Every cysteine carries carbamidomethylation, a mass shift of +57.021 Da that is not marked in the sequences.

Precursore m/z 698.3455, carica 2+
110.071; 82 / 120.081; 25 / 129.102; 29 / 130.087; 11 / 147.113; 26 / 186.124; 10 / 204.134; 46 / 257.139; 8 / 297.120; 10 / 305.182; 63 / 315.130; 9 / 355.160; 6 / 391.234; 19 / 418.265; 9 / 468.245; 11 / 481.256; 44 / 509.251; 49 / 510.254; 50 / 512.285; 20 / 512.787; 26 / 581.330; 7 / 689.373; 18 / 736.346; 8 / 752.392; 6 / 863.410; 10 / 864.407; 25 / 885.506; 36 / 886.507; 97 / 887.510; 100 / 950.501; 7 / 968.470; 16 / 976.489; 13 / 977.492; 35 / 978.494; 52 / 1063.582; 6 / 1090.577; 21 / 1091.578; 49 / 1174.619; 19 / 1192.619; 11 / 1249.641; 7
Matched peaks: y1+ at 147.113; y3+ at 391.234; y6+ at 752.392; y8+ at 968.470; b3+ at 315.130; y1-H2O+ at 129.102; y1-NH3+ at 130.087; y7-NH3+ at 864.407; b3-H2O+ at 297.120; immonium F at 120.081
Proposed sequence: ENALSEFDVPFK
Conf.: fairly high
PTMs: none
Calculated mass: 1394.6718 Da
Matched intensity: 16%
Bond coverage: 5 of 11
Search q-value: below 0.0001
Source protein: Putative vacuolar protein sorting-associated protein 13C isoform 2 (SMAX5B_007987, A0A2U9BB69)
Location: 45-56
Taxon: Scophthalmus maximus
Observed mass: 1394.676 Da

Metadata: The material is from Scophthalmus maximus. The sample: material: liver lipid droplets; time: 48 hours post-injection; treatment: PBS injection (control). Protease: trypsin. The spectra come from Q Exactive HF, and fragmentation was by HCD.